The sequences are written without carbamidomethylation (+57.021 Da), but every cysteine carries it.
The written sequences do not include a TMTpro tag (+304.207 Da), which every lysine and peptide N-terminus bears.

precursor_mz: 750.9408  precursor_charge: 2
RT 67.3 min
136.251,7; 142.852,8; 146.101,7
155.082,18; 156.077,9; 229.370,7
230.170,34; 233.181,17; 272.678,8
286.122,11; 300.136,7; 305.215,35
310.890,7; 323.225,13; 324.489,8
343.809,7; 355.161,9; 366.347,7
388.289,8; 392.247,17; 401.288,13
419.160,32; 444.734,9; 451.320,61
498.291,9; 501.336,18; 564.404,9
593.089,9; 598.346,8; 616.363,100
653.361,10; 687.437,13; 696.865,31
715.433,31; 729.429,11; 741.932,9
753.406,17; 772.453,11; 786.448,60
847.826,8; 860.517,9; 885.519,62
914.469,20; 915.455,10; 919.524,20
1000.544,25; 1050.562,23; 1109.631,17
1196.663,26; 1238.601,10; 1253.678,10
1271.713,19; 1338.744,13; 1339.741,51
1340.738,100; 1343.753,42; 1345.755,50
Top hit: PVDVGFMK (99%)
Elemental formula: C57[13C]14H115N11[15N]4O17S; Calculated monoisotopic mass: 1499.8667 Da; Matched intensity: 40%; Cleavages seen: 6 of 7; Measured neutral mass: 1499.867 Da
Ions assigned:
cleaved tag: 305.215
y1: 451.320
b2: 501.336
b3-H2O: 598.346
b3: 616.363
a4: 687.437
b4: 715.433
y3: 729.429
parent-H2O^2+: 741.932
b5: 772.453
y4: 786.448
y5: 885.519
b6: 919.524
y6: 1000.544
b7: 1050.562

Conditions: The biological source of the sample is Mus musculus. Sample conditions: extract: streptavidin-enriched biotinylated proteins; fraction: fraction 8. Enzyme used for proteolysis: trypsin. Ions fragmented via HCD.